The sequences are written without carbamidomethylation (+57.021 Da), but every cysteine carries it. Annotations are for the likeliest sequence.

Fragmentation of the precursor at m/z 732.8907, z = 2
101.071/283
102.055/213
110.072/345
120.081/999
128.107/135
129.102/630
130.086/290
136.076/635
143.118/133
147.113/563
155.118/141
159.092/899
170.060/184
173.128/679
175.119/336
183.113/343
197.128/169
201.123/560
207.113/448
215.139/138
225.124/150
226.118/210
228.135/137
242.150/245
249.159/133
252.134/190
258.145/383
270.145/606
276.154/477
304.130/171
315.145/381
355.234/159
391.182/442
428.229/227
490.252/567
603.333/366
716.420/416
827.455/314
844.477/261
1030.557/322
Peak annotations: 147.113: y1; 276.154: y2; 391.182: y3; 490.252: y4; 603.333: y5; 716.420: y6; 844.477: y7; 1030.557: y8; 201.123: b2; 129.102: y1-H2O; 130.086: y1-NH3; 258.145: y2-H2O; 827.455: y7-NH3; 183.113: b2-H2O; 270.145: b3-H2O; 173.128: a2; 242.150: internal QL; 315.145: internal WQ; 355.234: internal QLI; 428.229: internal WQL; 101.071: Imm-Q; 102.055: Imm-E; 120.081: Imm-F; 159.092: Imm-W
Top candidate: LSSFWQLIVDEK
Confidence: near certain
Mods: none | Monoisotopic mass: 1463.7660 Da | Error: +0.6 ppm | Backbone bonds with an ion: 9 of 11 | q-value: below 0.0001 | Protein match: Stalled ribosome sensor GCN1 (GCN1, Q92616) | Residues: 510-521 | Organism: Homo sapiens

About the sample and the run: Sample: Homo sapiens. Proteolytic enzyme: trypsin. Precursors were fragmented using HCD; instrument: Q Exactive.